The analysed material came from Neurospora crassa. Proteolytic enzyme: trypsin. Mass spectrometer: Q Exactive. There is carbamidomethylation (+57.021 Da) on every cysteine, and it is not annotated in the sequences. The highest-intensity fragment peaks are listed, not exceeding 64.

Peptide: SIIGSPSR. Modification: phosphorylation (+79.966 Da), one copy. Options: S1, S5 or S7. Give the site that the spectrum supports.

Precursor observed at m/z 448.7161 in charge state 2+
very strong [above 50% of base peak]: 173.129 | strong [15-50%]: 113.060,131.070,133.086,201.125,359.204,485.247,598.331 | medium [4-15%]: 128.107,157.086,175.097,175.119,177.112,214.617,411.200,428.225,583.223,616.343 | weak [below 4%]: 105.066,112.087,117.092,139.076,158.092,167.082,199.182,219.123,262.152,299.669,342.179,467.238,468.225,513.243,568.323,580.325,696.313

There is a fit between y2 at 262.152 and y3 at 359.204 and S5, and none between y2 at 262.152 and y3 at 359.204 and S7. Fits S5, not S1: b2 at 201.125, y5 at 583.223 and y6 at 696.313. Modification site S5, peptide SIIGS[+79.9663]PSR.

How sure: very strong
Ions assigned:
a2: 173.129
y5-H3PO4: 485.247
y6-H3PO4: 598.331
y3: 359.204
b2: 201.125
y1: 175.119
y4-H3PO4^2+: 214.617
y4-H3PO4: 428.225
y5: 583.223
y6: 696.313
y3-NH3: 342.179
y6-H3PO4^2+: 299.669
y2: 262.152
y1-NH3: 158.092
imm(R-NH3): 112.087